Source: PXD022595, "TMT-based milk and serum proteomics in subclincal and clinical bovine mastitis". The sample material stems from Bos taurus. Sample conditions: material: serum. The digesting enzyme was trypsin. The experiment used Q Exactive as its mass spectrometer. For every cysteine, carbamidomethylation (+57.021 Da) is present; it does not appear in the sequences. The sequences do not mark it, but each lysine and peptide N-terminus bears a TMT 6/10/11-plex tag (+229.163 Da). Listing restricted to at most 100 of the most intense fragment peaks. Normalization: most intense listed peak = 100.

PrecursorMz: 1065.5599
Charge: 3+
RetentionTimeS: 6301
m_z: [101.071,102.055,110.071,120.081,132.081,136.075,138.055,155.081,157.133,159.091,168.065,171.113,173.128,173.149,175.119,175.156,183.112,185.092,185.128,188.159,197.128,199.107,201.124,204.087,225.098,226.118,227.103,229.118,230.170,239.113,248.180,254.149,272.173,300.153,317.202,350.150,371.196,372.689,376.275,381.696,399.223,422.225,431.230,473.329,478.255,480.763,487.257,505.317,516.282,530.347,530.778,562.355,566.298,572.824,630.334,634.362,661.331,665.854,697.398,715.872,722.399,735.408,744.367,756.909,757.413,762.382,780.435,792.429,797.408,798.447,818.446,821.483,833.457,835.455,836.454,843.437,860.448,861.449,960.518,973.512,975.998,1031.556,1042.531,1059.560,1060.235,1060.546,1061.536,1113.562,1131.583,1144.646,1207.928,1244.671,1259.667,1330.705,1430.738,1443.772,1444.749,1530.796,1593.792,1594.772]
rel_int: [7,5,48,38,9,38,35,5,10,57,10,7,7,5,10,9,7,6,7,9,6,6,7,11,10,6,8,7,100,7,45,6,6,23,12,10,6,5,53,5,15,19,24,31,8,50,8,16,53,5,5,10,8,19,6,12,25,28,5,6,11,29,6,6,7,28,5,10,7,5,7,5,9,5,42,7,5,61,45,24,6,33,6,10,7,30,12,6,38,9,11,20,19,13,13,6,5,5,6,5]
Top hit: STQDTVVALDALSAYWIASHTTEEK
Confidence: 99%
Other candidates: none in contention
Calculated mass: 3193.6549 Da
Precursor mass error: +0.9 ppm
Intensity explained: 62%
Bond coverage: 21 of 24
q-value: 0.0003
Protein's organism: Bos taurus
Observed mass: 3193.658 Da
Order not fixed by the main ion series: T2-D4, S13-A14
Fragment matches:
m/z 101.071: immonium Q
m/z 102.055: immonium E
m/z 110.071: immonium H
m/z 136.075: immonium Y
m/z 157.133: AL-28 internal
m/z 159.091: immonium W
m/z 171.113: VA internal
m/z 173.128: TV-28 internal
m/z 183.112: TV-18 internal
m/z 185.128: AL internal
m/z 201.124: TV internal
m/z 225.098: SH internal
m/z 229.118: LD internal
m/z 230.170: whole tag
m/z 239.113: HT internal
m/z 300.153: ALD internal
m/z 317.202: b1
m/z 350.150: YW internal
m/z 376.275: y1
m/z 399.223: VALD internal
m/z 478.255: y6-18^2
m/z 487.257: y6^2
m/z 505.317: y2
m/z 530.778: y7^2
m/z 566.298: y8^2
m/z 634.362: y3
m/z 661.331: b4
m/z 715.872: y10^2
m/z 735.408: y4
m/z 744.367: b5-18
m/z 762.382: b5
m/z 797.408: y11^2
m/z 818.446: y5-18
m/z 833.457: a6
m/z 836.454: y5
m/z 843.437: b6-18
m/z 861.449: b6
m/z 960.518: b7
m/z 973.512: y6
m/z 1031.556: b8
m/z 1042.531: y7-18
m/z 1059.560: precursor-18^3
m/z 1060.546: y7
m/z 1113.562: y8-18
m/z 1131.583: y8
m/z 1144.646: b9
m/z 1244.671: y9
m/z 1259.667: b10
m/z 1330.705: b11
m/z 1430.738: y10
m/z 1443.772: b12
m/z 1593.792: y11